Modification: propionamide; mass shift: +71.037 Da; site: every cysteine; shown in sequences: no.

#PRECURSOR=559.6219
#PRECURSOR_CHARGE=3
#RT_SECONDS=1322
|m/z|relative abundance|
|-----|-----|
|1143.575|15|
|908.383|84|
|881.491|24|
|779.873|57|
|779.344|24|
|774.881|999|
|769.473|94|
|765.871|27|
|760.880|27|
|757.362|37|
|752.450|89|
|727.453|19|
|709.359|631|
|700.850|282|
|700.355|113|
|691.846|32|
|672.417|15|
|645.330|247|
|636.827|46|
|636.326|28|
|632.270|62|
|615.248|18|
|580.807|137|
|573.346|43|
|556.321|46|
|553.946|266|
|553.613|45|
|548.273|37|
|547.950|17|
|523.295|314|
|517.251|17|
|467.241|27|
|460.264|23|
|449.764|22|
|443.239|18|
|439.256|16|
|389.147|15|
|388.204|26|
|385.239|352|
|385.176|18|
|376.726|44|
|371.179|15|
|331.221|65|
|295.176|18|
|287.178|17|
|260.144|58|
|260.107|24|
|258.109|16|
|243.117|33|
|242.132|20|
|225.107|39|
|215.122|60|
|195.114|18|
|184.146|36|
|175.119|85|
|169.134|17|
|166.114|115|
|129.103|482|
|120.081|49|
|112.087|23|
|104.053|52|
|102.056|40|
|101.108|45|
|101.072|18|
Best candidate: KMQEDFEPVLERR (0.99)
Chemical formula: C72H117N21O23S | Precursor error: +5.2 ppm | Share of listed intensity explained: 83% | Backbone bonds with an ion: 12 of 12 | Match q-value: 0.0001 | Measured neutral mass: 1675.844 Da
Peak assignments:
y1 175.119
y2 331.221
y2++ 166.114
y3 460.264
y4 573.346
y4++ 287.178
y5 672.417
y6 769.473
y6++ 385.239
y7++ 449.764
y8++ 523.295
y9++ 580.807
y10++ 645.330
y11++ 709.359
y12++ 774.881
b2 260.144
b3 388.204
b4 517.251
b5 632.270
b6 779.344
b7 908.383
y3-NH3 443.239
y4-NH3 556.321
y6-NH3 752.450
y6-NH3++ 376.726
y7-NH3 881.491
y9-NH3 1143.575
y10-H2O++ 636.326
y11-H2O++ 700.355
y11-NH3++ 700.850
y12-H2O++ 765.871
b2-H2O 242.132
b2-NH3 243.117
b3-NH3 371.179
b5-NH3 615.248
a1 101.108
precursor-H2O+++ 553.613
precursor-NH3+++ 553.946
int. QE 258.109
int. MQ 260.107
int. MQE 389.147
int. EPVL 439.256
immonium Q 101.072
immonium E 102.056
immonium M 104.053
immonium R-NH3 112.087
immonium F 120.081

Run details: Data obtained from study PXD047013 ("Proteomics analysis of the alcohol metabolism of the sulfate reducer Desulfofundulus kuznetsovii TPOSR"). This sample is of Desulfofundulus sp. TPOSR origin. Conditions of this sample: strain: TPOSR (DSM 110707); genome: GCF_011393055.1; material: cells; treatment: lactate (20 mM) as electron donor; time: mid-exponential phase. Proteins were cut into peptides with trypsin. Spectra were acquired by HCD fragmentation; the instrument was Orbitrap Exploris 480.